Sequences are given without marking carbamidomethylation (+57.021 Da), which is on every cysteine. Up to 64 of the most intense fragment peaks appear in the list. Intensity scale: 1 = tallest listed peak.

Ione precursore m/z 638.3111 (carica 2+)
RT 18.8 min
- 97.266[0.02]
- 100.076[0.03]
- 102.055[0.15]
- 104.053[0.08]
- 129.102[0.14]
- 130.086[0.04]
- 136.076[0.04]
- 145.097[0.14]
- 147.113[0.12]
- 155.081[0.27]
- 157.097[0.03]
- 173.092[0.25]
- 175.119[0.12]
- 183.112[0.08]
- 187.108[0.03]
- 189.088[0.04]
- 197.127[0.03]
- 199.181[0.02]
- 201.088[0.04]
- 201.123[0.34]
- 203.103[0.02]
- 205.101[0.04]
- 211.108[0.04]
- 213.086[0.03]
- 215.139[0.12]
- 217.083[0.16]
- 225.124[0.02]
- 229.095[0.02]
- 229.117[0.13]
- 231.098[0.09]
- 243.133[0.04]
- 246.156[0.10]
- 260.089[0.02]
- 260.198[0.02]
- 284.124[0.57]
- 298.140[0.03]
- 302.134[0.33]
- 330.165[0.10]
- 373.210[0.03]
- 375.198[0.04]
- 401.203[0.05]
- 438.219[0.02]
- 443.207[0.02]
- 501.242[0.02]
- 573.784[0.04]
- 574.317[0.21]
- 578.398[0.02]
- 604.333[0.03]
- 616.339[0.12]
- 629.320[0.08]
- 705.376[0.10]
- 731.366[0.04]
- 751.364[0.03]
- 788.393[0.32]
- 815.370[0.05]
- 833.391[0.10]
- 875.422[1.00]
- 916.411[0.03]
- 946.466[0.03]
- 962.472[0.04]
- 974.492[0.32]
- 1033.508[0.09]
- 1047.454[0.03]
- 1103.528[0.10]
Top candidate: ATEVSGDQLEAR (very strong)
Modified residues: none; Matched intensity: 73%; Neutral mass: 1274.608 Da; Order not fixed by the main ion series: A1-T2, Q8-L9
Peaks accounted for:
175.119: y(1)+
246.156: y(2)+
375.198: y(3)+
616.339: y(5)+
731.366: y(6)+
788.393: y(7)+
875.422: y(8)+
438.219: y(8)++
974.492: y(9)+
1103.528: y(10)+
173.092: b(2)+
302.134: b(3)+
401.203: b(4)+
155.081: b(2)-H2O+
284.124: b(3)-H2O+
145.097: a(2)+
373.210: a(4)+
187.108: int VS
201.088: int EA
201.123: int EV-CO
203.103: int TE-CO
211.108: int EV-H2O
213.086: int TE-H2O
215.139: int LE-CO
225.124: int LE-H2O
229.117: int EV
231.098: int TE
243.133: int LE
260.089: int SGD
330.165: int TEV
102.055: Imm-E

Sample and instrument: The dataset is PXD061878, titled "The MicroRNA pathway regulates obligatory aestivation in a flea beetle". Species of origin: Psylliodes chrysocephalus. Sample conditions: material: whole body, adult females (pool of 4). enzyme=trypsin. Run on Q Exactive, fragmented with HCD.